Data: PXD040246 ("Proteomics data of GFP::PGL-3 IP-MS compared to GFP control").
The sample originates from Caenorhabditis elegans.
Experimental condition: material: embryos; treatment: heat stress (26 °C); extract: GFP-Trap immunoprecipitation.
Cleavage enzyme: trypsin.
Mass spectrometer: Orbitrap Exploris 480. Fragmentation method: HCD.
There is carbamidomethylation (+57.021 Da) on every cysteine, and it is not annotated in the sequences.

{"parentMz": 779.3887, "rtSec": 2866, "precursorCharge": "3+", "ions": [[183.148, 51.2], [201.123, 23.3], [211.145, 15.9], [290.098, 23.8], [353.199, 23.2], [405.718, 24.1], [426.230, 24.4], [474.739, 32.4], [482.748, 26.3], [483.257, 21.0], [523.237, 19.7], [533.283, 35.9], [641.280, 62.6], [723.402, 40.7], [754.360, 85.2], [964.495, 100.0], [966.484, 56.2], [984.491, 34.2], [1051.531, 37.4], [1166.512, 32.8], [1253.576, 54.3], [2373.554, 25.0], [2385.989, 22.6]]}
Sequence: TPLNPSISSSVSDSPILSYDEK - probable, 90%
Modified residues: none
Intensity explained: 73%
Cleavages seen: 8 of 21
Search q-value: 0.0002
Precursor neutral mass: 2335.144 Da
Residues whose order the peaks leave open: T1-N4, P5-I7, S12-D13, P15-I16, S18-K22
Identified fragments: [(641.280, "y5"), (754.360, "y6"), (964.495, "y8"), (482.748, "y8++"), (1051.531, "y9"), (1253.576, "y11"), (426.230, "b4"), (723.402, "b7"), (984.491, "b10"), (966.484, "b10-H2O"), (183.148, "int PL-CO"), (201.123, "int SI"), (211.145, "int PL"), (290.098, "int SDS")]